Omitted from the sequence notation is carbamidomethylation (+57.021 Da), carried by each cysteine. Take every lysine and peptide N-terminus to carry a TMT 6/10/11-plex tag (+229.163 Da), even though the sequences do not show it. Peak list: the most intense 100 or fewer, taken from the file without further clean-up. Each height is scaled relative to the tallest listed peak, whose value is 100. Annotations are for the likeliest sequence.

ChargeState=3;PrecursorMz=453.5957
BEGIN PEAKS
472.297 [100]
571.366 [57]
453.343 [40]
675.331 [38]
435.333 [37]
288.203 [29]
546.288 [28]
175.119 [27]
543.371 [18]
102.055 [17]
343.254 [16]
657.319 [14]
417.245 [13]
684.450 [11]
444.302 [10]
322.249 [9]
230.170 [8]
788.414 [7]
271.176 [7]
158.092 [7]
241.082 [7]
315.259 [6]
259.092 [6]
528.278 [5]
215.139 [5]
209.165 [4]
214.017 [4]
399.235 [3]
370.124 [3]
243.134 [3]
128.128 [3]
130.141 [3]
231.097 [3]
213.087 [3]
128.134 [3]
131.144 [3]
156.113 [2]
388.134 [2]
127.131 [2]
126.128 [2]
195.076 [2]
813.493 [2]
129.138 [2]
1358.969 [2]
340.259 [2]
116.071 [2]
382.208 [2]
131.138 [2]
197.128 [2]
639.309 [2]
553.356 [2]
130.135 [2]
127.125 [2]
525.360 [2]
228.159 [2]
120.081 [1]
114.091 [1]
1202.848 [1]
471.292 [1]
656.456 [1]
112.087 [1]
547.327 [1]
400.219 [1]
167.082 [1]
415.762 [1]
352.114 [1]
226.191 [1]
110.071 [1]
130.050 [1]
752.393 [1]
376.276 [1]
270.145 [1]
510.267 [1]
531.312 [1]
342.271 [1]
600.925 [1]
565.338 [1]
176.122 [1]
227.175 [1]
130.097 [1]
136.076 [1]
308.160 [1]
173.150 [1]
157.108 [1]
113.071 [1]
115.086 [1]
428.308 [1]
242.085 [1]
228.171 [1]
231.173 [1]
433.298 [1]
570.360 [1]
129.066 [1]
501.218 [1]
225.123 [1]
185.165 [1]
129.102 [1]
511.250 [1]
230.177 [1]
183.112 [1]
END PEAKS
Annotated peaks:
- 175.119: y1
- 288.203: y2
- 417.245: y3
- 546.288: y4
- 675.331: y5
- 788.414: y6
- 343.254: b1
- 472.297: b2
- 571.366: b3
- 684.450: b4
- 813.493: b5
- 157.108: y1-18
- 158.092: y1-17
- 271.176: y2-17
- 399.235: y3-18
- 400.219: y3-17
- 528.278: y4-18
- 657.319: y5-18
- 553.356: b3-18
- 315.259: a1
- 444.302: a2
- 543.371: a3
- 656.456: a4
- 215.139: int. LE-28
- 225.123: int. LE-18
- 231.097: int. EE-28
- 241.082: int. EE-18
- 243.134: int. LE
- 259.092: int. EE
- 370.124: int. EEE-18
- 388.134: int. EEE
- 501.218: int. LEEE
- 102.055: E immonium
- 112.087: R-17 immonium
- 230.170: cleaved tag
- 126.128: reporter ion
- 127.125: reporter ion
- 127.131: reporter ion
- 128.128: reporter ion
- 128.134: reporter ion
- 129.138: reporter ion
- 130.135: reporter ion
- 130.141: reporter ion
- 131.138: reporter ion
- 131.144: reporter ion
- 176.122: y1 isotope
- 231.173: cleaved tag isotope
- 242.085: int. EE-18 isotope
Proposed sequence: IEVLEEELR
Confidence: confident
Mods: only the fixed ones | Chemical formula: C57[13C]4H104N13[15N]O20 | Theoretical neutral mass: 1357.7656 Da | Error: -0.2 ppm | Bonds covered: 8 of 8 | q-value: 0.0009 | Source protein: Desmoplakin (DSP, P15924) | Residues: 1034-1042 | Taxon: Homo sapiens | Order taken from the database: none

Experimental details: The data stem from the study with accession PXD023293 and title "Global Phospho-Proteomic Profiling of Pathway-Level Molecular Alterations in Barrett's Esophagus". Species of origin: Homo sapiens. Enzyme used for proteolysis: trypsin. Which instrument? Q Exactive HF-X. These are deconvoluted peaks, so an ion of higher charge, the precursor included, can appear at its 1+ m/z.